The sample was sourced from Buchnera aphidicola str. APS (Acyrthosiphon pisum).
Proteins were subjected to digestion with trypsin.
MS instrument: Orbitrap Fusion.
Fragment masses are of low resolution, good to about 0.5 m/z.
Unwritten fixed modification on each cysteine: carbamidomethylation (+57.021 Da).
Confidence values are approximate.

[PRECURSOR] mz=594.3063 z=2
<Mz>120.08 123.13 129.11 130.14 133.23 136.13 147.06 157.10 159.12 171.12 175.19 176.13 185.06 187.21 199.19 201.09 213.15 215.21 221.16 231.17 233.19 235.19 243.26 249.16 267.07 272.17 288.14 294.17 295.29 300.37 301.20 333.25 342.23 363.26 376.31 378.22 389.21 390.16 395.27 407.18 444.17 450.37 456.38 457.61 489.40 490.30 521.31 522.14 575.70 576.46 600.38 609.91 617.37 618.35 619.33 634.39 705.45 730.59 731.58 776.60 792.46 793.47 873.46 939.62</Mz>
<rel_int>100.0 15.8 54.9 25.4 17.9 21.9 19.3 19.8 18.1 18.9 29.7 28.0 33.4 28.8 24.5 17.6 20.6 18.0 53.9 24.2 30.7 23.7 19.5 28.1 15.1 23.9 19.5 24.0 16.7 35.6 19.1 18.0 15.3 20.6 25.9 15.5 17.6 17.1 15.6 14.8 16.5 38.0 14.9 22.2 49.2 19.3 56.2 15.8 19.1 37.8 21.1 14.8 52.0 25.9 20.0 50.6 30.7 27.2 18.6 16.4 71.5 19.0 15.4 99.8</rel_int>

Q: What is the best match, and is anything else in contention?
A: FTFSALASSTR (near certain)

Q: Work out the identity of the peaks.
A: 175.19 y1, 363.26 y3, 450.37 y4, 521.31 y5, 634.39 y6, 705.45 y7, 792.46 y8, 939.62 y9, 249.16 b2, 157.10 y1-H2O, 617.37 y6-NH3, 231.17 b2-H2O, 378.22 b3-H2O, 221.16 a2, 522.14 y5 M+1, 618.35 y6-NH3 M+1, 793.47 y8 M+1

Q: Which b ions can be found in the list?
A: b2.

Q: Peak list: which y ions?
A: y1, y3, y4, y5, y6, y7, y8 and y9.